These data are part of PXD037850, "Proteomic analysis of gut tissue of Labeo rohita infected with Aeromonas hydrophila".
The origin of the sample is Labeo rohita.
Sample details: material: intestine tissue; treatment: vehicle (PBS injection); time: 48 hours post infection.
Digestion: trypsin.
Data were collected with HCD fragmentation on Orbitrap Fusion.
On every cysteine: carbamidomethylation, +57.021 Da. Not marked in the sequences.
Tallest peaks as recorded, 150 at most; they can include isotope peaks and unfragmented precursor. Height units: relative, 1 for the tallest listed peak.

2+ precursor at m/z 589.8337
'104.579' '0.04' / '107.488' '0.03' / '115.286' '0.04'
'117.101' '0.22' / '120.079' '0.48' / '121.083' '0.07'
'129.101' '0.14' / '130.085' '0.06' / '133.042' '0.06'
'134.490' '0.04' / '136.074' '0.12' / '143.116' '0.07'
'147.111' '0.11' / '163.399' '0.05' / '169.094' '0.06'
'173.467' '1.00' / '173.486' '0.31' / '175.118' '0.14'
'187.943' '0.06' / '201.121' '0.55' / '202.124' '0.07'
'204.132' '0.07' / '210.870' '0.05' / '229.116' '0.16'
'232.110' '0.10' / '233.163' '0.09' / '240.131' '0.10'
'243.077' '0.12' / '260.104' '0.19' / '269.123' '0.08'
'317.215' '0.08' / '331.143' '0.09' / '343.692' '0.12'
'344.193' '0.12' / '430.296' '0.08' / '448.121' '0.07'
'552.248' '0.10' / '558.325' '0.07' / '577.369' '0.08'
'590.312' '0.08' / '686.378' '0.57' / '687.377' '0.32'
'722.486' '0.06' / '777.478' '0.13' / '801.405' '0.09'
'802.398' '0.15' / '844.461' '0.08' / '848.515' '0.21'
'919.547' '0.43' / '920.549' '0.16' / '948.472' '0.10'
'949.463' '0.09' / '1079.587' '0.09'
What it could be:
#1 VCAASLFLLGK (confidence 0.99)
Molecular formula: C54H91N13O14S; Theoretical neutral mass: 1177.6529 Da; Precursor error: -0.1 ppm; Intensity explained: 33%; Bonds covered: 9 of 10; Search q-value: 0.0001; Precursor neutral mass: 1177.653 Da; Stretches of unproven order: S5-L6
Peaks accounted for:
| m/z | ion |
|---|---|
| 147.111 | y1 |
| 204.132 | y2 |
| 317.215 | y3 |
| 430.296 | y4 |
| 577.369 | y5 |
| 777.478 | y7 |
| 848.515 | y8 |
| 919.547 | y9 |
| 1079.587 | y10 |
| 260.104 | b2 |
| 331.143 | b3 |
| 129.101 | y1-H2O |
| 130.085 | y1-NH3 |
| 232.110 | a2 |
| 120.079 | imm(F) |
| 133.042 | imm(C(cam)) |
| 121.083 | imm(F) 13C |
| 920.549 | y9 13C |